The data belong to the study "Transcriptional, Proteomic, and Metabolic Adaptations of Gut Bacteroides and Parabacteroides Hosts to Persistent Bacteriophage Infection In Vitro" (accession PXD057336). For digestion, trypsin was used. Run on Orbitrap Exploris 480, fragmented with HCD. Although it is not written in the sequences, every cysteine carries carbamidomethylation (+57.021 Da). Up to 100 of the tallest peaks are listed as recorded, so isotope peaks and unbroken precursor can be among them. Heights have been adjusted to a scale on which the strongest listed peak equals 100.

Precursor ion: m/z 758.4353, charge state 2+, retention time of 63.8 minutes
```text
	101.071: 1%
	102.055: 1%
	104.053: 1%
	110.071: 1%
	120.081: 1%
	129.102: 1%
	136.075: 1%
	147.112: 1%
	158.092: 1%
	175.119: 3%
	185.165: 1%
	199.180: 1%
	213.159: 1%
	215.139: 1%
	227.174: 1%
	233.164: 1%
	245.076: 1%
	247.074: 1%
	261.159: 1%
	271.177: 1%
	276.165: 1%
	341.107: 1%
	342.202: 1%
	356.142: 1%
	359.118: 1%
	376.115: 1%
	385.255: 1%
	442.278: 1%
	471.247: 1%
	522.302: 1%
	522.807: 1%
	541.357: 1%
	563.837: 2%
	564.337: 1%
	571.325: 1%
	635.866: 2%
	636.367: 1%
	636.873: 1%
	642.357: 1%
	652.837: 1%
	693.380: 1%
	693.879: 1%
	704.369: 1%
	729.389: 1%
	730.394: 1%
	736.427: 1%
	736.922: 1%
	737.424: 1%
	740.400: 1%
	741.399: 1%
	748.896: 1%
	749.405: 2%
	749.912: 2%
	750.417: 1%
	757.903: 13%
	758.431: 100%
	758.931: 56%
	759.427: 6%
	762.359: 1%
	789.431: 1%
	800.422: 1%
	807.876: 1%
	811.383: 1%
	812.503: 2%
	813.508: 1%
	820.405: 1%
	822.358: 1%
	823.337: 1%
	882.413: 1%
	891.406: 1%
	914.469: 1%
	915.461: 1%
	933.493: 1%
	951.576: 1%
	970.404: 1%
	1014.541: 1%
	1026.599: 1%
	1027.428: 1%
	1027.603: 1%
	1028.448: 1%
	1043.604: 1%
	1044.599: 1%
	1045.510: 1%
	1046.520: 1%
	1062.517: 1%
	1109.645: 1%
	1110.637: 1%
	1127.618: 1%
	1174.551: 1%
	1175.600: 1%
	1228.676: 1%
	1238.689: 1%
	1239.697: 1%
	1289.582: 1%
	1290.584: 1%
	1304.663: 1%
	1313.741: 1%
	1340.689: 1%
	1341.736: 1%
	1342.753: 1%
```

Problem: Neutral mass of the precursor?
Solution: Neutral mass = 2 × (m/z − 1.00728) = 1514.856 Da.

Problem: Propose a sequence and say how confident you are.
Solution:
- IFESARPVNITLR, confident

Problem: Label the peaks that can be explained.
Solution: 758.431 [parent²⁺], 758.931 [parent²⁺ iso1], 759.427 [parent²⁺ iso2], 175.119 [y1], 812.503 [y7], 563.837 [y10²⁺], 120.081 [Imm-F], 564.337 [y10²⁺ iso1], 1341.736 [b12], 233.164 [a2], 1238.689 [y11-NH3], 261.159 [b2], 1109.645 [y10-NH3], 704.369 [b6], 693.380 [y12-NH3²⁺], 813.508 [y7 iso1], 102.055 [Imm-E], 693.879 [y12-NH3²⁺ iso1], 158.092 [y1-NH3], 1228.676 [b11], 271.177 [y2-NH3], 1239.697 [y11-NH3 iso1], 1014.541 [b9], 1127.618 [b10], 951.576 [y8-NH3]

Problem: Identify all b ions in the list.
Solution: b2, b6, b9, b10, b11 and b12.

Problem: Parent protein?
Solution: Fibrobacter succinogenes major paralogous domain-containing protein (DWZ95_08185, A0A415NAK1, Bacteroides intestinalis), residues 217 to 229 (shared; other genes: 1).

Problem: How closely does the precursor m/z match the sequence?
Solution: The theoretical value, m/z 758.4357, yields a relative error of -0.6 ppm.

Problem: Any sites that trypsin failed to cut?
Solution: None.